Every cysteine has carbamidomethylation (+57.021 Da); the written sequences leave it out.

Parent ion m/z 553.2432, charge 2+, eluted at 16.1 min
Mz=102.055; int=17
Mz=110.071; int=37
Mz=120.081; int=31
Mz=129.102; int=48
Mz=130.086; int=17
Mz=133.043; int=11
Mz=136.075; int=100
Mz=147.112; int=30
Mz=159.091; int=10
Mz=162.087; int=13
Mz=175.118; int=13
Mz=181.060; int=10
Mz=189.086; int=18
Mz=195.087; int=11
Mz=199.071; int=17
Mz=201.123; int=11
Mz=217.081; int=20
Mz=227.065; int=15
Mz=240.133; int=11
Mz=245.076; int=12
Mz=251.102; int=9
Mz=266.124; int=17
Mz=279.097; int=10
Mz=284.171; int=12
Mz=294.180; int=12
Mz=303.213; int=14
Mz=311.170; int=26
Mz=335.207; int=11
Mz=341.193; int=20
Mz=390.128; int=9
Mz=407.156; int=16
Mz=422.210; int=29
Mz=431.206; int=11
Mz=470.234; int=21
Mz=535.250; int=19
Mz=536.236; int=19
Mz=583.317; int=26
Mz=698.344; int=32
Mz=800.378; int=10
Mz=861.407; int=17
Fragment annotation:
y1 +K 147.11
y2 +H 284.17
y3 +G 341.19
y4 +E 470.23
y5 +L 583.32
y6 +D 698.34
y7 +Y 861.41
y7(2+) 431.21
b2 +ED 245.08
y1-18 129.10
y1-17 130.09
b2-18 227.07
b3-18 390.13
a1 102.06
a2 217.08
internal GH 195.09
internal DY-28 251.10
internal DY 279.10
immonium H 110.07
immonium Y 136.08
Suggested sequence: EDYDLEGHK [high]
Formula: C47H68N12O19
Mass error: -0.5 ppm
Matched intensity: 60%
Bonds covered: 7 of 8
Protein: Lamin-A-like isoform X2 (LOC116306100, A0A6P8IXY5)
Location: 258-266

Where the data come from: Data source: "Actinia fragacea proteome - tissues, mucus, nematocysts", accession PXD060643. Organism: Actinia fragacea. enzyme=trypsin. Instrument for these spectra: Q Exactive HF.